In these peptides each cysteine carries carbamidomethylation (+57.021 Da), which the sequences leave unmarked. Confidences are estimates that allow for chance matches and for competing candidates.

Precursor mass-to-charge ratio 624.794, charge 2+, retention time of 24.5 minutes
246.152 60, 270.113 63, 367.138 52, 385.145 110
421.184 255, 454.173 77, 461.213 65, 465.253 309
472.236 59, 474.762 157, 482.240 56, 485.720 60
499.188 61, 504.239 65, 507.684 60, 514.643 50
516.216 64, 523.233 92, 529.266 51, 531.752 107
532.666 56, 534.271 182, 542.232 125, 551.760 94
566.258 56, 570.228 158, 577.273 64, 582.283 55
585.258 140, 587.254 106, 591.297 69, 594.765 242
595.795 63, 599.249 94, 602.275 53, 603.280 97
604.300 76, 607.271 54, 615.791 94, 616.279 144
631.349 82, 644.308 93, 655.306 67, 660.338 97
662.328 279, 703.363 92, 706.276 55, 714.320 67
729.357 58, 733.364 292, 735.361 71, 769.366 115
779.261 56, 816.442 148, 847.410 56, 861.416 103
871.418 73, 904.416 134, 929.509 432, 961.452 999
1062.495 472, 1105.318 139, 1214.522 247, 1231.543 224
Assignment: WTGGNAQLMDR, probability 0.99
Elemental formula: C52H81N17O17S
Intensity explained: 43%
Backbone bonds with an ion: 8 of 10
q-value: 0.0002
Protein: Large ribosomal subunit protein bL31 (rpmE, B8H4M5)
Species: Caulobacter vibrioides
Precursor neutral mass: 1247.573 Da
Peaks accounted for:
y_3	421.18
b_5-NH3	499.19
b_5	516.22
y_10-NH3++	523.23
y_10++	531.75
y_4	534.27
b_6-NH3	570.23
b_6	587.25
precursor-H2O++	615.79
precursor-NH3++	616.28
y_5-H2O	644.31
y_5	662.33
y_6	733.36
y_7	847.41
y_8	904.42
y_9	961.45
y_10	1062.50

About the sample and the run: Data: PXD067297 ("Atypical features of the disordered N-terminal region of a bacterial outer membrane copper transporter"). organism=Caulobacter vibrioides NA1000. The sample: strain: NA1000; medium: PYE. The proteins were cleaved with trypsin. Analysis was carried out on timsTOF Pro.